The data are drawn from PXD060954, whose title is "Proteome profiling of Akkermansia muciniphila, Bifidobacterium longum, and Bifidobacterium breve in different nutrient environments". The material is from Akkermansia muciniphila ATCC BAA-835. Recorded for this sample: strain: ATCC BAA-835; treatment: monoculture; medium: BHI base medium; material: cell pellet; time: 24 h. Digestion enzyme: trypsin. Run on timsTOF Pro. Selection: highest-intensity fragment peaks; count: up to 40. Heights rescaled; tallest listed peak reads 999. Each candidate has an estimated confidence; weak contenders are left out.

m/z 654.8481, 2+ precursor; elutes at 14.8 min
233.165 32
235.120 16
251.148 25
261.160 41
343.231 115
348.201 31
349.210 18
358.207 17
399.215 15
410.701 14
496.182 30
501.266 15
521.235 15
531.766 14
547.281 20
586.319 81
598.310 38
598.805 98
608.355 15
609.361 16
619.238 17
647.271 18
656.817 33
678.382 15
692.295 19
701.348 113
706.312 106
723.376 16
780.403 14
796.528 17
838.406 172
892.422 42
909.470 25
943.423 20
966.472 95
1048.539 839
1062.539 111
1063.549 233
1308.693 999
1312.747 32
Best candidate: IFPIHN[Deamidated]GADPVK
ID confidence: 99%
Chemical formula: C61H93N15O17
Calculated monoisotopic mass: 1307.6874 Da
Error: -4.4 ppm
Intensity explained: 74%
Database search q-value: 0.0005
From protein: starch synthase (Amuc_1869, B2UN72)
Residues: 235-246
Observed mass: 1307.682 Da
Stretches of unproven order: A8-D9, P10-K12
Labelled peaks:
ion	m/z
a2	233.17
int(IH)	251.15
b2	261.16
y3	343.23
int(PIH)	348.20
b3	358.21
y8-H2O²⁺	410.70
y6	586.32
y11²⁺	598.31
b5	608.36
y7	701.35
b6	723.38
b7	780.40
y8	838.41
b9	966.47
y10	1048.54
precursor	1308.69